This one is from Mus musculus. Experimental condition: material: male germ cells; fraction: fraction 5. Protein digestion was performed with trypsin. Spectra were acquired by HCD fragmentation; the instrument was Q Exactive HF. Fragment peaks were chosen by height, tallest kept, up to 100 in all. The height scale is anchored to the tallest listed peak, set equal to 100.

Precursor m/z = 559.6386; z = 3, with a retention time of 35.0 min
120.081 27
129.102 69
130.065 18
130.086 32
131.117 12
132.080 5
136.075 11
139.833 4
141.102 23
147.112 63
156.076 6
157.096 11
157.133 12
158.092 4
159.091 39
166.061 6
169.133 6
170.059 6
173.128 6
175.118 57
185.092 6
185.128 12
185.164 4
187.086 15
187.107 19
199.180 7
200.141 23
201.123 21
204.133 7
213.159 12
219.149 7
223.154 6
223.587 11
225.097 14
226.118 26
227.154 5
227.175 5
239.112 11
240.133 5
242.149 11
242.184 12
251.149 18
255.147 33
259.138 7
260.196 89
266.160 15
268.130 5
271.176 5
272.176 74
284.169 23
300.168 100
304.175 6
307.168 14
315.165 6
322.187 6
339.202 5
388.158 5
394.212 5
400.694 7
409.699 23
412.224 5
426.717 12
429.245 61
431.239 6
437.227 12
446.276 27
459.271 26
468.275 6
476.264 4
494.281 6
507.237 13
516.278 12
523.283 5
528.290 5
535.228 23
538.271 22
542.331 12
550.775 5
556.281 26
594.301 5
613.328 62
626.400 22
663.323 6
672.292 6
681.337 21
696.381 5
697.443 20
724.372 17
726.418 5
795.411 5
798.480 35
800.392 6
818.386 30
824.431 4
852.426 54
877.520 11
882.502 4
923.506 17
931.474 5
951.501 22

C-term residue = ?
Lysine [K].

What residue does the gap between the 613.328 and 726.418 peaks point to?
The peaks are 113.090 apart, matching leucine or isoleucine (L/I) with residue mass 113.084.

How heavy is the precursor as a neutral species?
It is 1675.894 Da, since (m/z − 1.00728) × 3 gives that value.

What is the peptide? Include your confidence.
RGAPSSPAAGVLPSPQGK
Posterior probability: 99%

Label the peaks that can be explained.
[(129.102, "y1-18"), (130.086, "y1-17"), (147.112, "y1"), (187.107, "y2-17"), (204.133, "y2"), (226.118, "int GAP"), (240.133, "int PAA"), (307.168, "y6^2+"), (315.165, "y3-17"), (412.224, "y4-17"), (426.717, "b10^2+"), (429.245, "y4"), (516.278, "y5"), (528.290, "a6"), (538.271, "b6-18"), (556.281, "b6"), (613.328, "y6"), (696.381, "a8"), (724.372, "b8"), (726.418, "y7"), (795.411, "b9"), (824.431, "a10"), (852.426, "b10"), (882.502, "y9"), (923.506, "a11"), (951.501, "b11")]
Another precursor seems to contribute: WLHSYFHK [z=2] - y2 284.169, b2 300.168, y3 431.239, b3 437.227, y4 594.301, y5 681.337, y7 931.474